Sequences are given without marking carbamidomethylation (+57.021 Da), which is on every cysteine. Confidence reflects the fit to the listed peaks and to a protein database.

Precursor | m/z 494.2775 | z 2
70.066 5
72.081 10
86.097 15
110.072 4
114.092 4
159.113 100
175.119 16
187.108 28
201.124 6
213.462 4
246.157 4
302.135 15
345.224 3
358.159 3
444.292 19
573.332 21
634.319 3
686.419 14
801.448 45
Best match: SVDLEVVAR - 99%
Monoisotopic mass: 986.5397 Da
Precursor error: +0.8 ppm
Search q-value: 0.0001
Observed mass: 986.540 Da
Residues the ladder does not order: S1-V2
Peak assignments:
175.119: y1+
246.157: y2+
345.224: y3+
444.292: y4+
573.332: y5+
686.419: y6+
801.448: y7+
187.108: b2+
302.135: b3+
159.113: a2+
358.159: int. DLE
72.081: immonium V
86.097: immonium L/I

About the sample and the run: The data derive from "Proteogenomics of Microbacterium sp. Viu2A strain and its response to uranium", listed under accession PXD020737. Source organism: Microbacterium sp. Sample conditions: strain: Viu2A. Digested with trypsin. The mass spectrometer used for acquisition was Q Exactive HF.